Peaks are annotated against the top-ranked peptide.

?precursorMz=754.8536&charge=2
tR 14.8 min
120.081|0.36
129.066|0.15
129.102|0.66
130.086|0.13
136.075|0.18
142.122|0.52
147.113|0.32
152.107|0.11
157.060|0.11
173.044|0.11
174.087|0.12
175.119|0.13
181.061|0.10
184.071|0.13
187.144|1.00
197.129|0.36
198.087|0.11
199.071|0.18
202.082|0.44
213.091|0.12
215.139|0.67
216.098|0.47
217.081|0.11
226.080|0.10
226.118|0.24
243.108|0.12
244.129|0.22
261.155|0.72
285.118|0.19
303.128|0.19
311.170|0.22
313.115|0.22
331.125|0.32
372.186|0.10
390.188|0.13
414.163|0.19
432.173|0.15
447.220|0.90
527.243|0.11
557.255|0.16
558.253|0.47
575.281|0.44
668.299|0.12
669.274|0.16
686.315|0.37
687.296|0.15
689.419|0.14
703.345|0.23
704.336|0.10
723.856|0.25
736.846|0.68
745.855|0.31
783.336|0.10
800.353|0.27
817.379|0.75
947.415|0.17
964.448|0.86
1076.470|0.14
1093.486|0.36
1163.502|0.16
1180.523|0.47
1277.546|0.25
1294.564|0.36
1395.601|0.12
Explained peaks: y1 = 147.113, y2 = 261.155, y4 = 447.220, y5 = 575.281, y7 = 817.379, y8 = 964.448, y9 = 1093.486, y10 = 1180.523, y11 = 1294.564, y12 = 1395.601, b2 = 215.139, y1-H2O = 129.102, y1-NH3 = 130.086, y2-NH3 = 244.129, y3-H2O = 372.186, y5-NH3 = 558.253, y6-NH3 = 686.315, y7-NH3 = 800.353, y8-NH3 = 947.415, y9-NH3 = 1076.470, y10-NH3 = 1163.502, y11-NH3 = 1277.546, b2-H2O = 197.129, b3-H2O = 311.170, b5-H2O = 527.243, a2 = 187.144, int. NS-CO = 174.087, int. NS-H2O = 184.071, int. TN-H2O = 198.087, int. SE-H2O = 199.071, int. NS = 202.082, int. TN = 216.098, int. SE = 217.081, int. NQ = 243.108, int. TNS-H2O = 285.118, int. TNS = 303.128, int. NSE-H2O = 313.115, int. NSE = 331.125, int. TNSE = 432.173, Imm-F = 120.081
First choice: ITNSEFNQQGENK
How sure: high, 99%
Mass error: +1.6 ppm
Cleavages seen: 10 of 12
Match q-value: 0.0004
Protein match: ATP-dependent RNA helicase DHR1, putative (PF3D7_1302700, Q8IET8)
Residues: 703-715
Taxon: Plasmodium falciparum
Order taken from the database: N7-Q8, G10-E11

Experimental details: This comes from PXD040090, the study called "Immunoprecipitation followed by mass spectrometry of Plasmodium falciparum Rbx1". Source species: Plasmodium falciparum 3D7. The sample: treatment: Myc-Trap immunoprecipitation; extract: anti-Myc immunoprecipitate eluate. The peptides result from digestion with trypsin. Acquired on Q Exactive HF with HCD.